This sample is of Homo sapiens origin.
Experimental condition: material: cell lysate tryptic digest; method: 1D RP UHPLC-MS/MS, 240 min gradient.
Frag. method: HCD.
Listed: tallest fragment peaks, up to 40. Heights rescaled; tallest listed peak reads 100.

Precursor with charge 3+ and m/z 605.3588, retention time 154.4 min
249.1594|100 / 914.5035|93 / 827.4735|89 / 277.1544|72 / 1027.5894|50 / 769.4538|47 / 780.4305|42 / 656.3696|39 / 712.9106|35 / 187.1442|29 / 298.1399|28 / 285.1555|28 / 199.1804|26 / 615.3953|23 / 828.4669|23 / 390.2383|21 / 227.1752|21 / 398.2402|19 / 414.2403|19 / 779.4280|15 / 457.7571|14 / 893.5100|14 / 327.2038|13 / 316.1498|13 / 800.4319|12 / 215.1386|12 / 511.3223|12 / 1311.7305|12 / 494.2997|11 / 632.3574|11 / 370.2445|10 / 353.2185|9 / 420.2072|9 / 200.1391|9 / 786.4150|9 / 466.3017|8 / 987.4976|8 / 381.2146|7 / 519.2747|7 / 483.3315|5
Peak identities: y5 (615.3953), y7 (827.4735), y7²⁺ (414.2403), y8 (914.5035), y8²⁺ (457.7571), y9 (1027.5894), y12 (1311.7305), y12²⁺ (656.3696), y13²⁺ (712.9106), y14²⁺ (769.4538), b2 (277.1544), b3 (390.2383), a2 (249.1594), internal-LL-CO (199.1804), internal-LL (227.1752), internal-LGN (285.1555), internal-LLGN (398.2402)
ID: YLLLGNLLSPDNVVRK
Conf.: fairly confident, 90%
Modifications: none
Molecular formula: C83H140N22O23
Monoisotopic mass: 1813.0462 Da
Error: +4.6 ppm
Bonds covered: 7 of 15
From protein: Importin-5 (IPO5, O00410)
Location: 12-27
Taxon: Homo sapiens
Observed mass: 1813.055 Da
Residues the ladder does not order: Y1-L2, G5-L7, P10-D11, N12-K16